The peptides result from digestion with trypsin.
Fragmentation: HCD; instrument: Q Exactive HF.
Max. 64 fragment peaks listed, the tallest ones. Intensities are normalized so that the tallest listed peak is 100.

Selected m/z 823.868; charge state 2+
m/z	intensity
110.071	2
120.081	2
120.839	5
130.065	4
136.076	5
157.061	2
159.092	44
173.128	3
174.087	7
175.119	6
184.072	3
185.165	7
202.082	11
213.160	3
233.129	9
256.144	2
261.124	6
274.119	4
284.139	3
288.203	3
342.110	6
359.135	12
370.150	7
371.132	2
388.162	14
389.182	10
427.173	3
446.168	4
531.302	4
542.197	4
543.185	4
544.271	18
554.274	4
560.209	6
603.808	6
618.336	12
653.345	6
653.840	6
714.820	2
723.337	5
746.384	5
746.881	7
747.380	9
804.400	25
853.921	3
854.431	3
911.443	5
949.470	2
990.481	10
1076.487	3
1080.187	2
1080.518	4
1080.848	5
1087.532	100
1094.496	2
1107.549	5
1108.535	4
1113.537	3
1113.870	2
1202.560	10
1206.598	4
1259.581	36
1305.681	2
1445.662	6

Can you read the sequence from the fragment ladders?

The precursor appears at m/z 823.868 with charge 2+; its neutral mass is 1645.721 Da.

y ladder, read from the C-terminal end, beginning with water plus a proton (19.018):
y1 175.119: +156.101 = R
y2 288.203: +113.084 = L/I
y4 531.302: +243.099 = a gap that may be D + Q, or E + N, or G + W (this step gives no order)
y5 618.336: +87.034 = S
y6 747.380: +129.044 = E
y7 804.400: +57.020 = G
y8 990.481: +186.081 = W
y9 1087.532: +97.051 = P
y10 1202.560: +115.028 = D
y11 1259.581: +57.021 = G
y12 1445.662: +186.081 = W
The whole peptide (MH+) lies 201.07 above the last y ion, matching a gap that may be N + S (this step gives no order)

b ions read from the N-terminal end; the starting point is a proton (1.007):
b2 202.082: +201.075 = a gap that may be N + S (this step gives no order)
b3 388.162: +186.080 = W
b5 560.209: +172.047 = a gap that may be D + G (this step gives no order)

That gives <201.075>WGDPWGES<243.099>LR; these steps do not settle the rest. L stands for leucine or isoleucine, which have the same mass.

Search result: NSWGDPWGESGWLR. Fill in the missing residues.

NS weighs 201.075, for the gap of 201.075.
GW weighs 243.101, for the gap of 243.099.
The whole peptide comes to 1645.727 Da, against 1645.721 measured.

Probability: 0.99
Explained peaks: [(1087.532, "y9"), (159.092, "Imm-W"), (1259.581, "y11"), (804.400, "y7"), (544.271, "y9++"), (388.162, "b3"), (359.135, "int WGD"), (618.336, "y5"), (202.082, "b2"), (1202.560, "y10"), (990.481, "y8"), (747.380, "y6"), (174.087, "a2"), (370.150, "b3-H2O"), (175.119, "y1"), (1445.662, "y12"), (560.209, "b5"), (723.337, "y12++"), (274.119, "int SW"), (531.302, "y4"), (543.185, "b5-NH3"), (446.168, "int SWGD"), (542.197, "b5-H2O"), (288.203, "y2"), (427.173, "b4-H2O"), (284.139, "int PW"), (184.072, "b2-H2O"), (371.132, "b3-NH3"), (714.820, "y12-NH3++"), (256.144, "int PW-CO")]